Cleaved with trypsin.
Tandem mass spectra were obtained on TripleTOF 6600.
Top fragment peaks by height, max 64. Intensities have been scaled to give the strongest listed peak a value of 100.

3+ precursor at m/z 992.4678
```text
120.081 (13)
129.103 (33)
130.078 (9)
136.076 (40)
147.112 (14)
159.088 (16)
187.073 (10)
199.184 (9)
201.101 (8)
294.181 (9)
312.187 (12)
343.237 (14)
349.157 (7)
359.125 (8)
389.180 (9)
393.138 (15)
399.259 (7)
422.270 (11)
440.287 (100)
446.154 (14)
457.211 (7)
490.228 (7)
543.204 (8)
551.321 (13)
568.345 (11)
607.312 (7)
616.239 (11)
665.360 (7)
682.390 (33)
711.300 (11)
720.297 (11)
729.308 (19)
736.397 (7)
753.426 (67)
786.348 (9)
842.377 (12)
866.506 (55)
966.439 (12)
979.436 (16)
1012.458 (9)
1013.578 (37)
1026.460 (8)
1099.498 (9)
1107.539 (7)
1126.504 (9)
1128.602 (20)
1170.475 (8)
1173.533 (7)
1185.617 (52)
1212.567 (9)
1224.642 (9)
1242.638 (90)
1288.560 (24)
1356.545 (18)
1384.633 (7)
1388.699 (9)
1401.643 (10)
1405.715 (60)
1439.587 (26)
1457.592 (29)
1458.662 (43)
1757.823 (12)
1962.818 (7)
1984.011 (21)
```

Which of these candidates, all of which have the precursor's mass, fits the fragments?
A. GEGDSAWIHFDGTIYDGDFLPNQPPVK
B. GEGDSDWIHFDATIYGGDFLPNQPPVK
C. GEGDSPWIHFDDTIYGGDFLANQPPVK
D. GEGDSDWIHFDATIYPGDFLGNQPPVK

Candidate C: GEGDSPWIHFDDTIYGGDFLANQPPVK.

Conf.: 0.99
Peak identities: 120.081 (immonium F) | 129.103 (y1-H2O) | 136.076 (immonium Y) | 147.112 (y1) | 187.073 (b2) | 294.181 (int. PPV) | 343.237 (y3) | 359.125 (b4) | 393.138 (int. YGGD) | 440.287 (y4) | 446.154 (b5) | 543.204 (b6) | 551.321 (y5-NH3) | 568.345 (y5) | 665.360 (y6-NH3) | 682.390 (y6) | 720.297 (b13-H2O++) | 729.308 (b13++) | 736.397 (y7-NH3) | 753.426 (y7) | 842.377 (b8) | 866.506 (y8) | 979.436 (b9) | 1013.578 (y9) | 1126.504 (b10) | 1128.602 (y10) | 1185.617 (y11) | 1224.642 (y12-H2O) | 1242.638 (y12) | 1356.545 (b12) | 1388.699 (y13-NH3) | 1405.715 (y13) | 1439.587 (b13-H2O) | 1457.592 (b13) | 1962.818 (b18)